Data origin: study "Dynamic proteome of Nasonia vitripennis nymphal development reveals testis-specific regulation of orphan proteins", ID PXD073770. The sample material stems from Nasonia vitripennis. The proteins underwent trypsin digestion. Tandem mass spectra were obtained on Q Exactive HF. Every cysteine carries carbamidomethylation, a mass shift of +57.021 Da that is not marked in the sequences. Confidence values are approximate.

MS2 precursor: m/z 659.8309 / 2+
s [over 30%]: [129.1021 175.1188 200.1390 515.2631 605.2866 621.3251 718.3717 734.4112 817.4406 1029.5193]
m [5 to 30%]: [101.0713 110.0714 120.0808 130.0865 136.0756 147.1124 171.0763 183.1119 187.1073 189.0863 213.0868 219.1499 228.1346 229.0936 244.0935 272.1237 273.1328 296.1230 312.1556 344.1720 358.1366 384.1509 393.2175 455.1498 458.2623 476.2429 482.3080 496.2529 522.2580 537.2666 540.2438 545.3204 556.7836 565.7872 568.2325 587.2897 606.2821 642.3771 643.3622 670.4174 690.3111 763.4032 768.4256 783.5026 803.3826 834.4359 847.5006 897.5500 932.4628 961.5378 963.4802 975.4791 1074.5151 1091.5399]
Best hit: TSTPDVIESVDR, confident
Mods: none
Chemical formula: C54H91N15O23
Intensity explained: 31%
Bond coverage: 8 of 11
Organism: Nasonia vitripennis
Measured neutral mass: 1317.647 Da
Stretches of unproven order: T1-S2, S9-D11
Marked peaks: 175.1188 (y1), 718.3717 (y6), 515.2631 (y9++), 817.4406 (y7), 605.2866 (y5), 556.7836 (y10-H2O++), 312.1556 (PDV internal), 932.4628 (y8), 171.0763 (b2-H2O), 272.1237 (b3-H2O), 476.2429 (y4), 565.7872 (y10++), 189.0863 (b2)
Probably mixed in: NIQEAGTDVIMK/2 at m/z 659.84, with 147.1124 (y1), 228.1346 (b2), 763.4032 (y7), 834.4359 (y8), 963.4802 (y9), 1091.5399 (y10)